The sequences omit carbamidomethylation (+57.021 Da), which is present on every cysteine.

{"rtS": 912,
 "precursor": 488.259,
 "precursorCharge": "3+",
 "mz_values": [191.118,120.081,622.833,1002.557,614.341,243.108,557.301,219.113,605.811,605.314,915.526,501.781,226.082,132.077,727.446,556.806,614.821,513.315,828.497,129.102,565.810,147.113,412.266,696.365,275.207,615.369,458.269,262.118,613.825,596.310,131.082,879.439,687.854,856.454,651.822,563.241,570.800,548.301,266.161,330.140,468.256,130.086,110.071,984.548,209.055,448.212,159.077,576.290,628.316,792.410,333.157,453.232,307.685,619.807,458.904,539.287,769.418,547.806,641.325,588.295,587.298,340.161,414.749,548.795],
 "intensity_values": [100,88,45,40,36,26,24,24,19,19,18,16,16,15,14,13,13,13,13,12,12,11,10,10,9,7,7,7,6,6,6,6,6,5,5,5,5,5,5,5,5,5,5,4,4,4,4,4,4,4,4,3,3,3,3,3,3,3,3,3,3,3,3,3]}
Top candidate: AFNQSSTLTTHKK (confidence 99%)
Molecular formula: C63H103N19O21
Calculated monoisotopic mass: 1461.7576 Da
Matched intensity: 72%
Precursor neutral mass: 1461.755 Da
Residues the ladder does not order: none
Fragment matches:
110.071 immonium H
120.081 immonium F
129.102 y1-H2O
130.086 y1-NH3
147.113 y1
191.118 a2
219.113 b2
243.108 NQ internal
262.118 FN internal
266.161 HK internal
275.207 y2
307.685 y5++
330.140 NQS internal
333.157 b3
340.161 TTH internal
412.266 y3
414.749 y7++
458.269 y8++
468.256 TTHK internal
501.781 y9++
513.315 y4
556.806 y10-H2O++
557.301 y10-NH3++
565.810 y10++
613.825 y11-H2O++
622.833 y11++
687.854 y12-NH3++
696.365 y12++
727.446 y6
828.497 y7
915.526 y8
984.548 y9-H2O
1002.557 y9

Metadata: Sample details: run type: standard. Fragmentation mode: HCD. These are synthetic peptides, not a digest.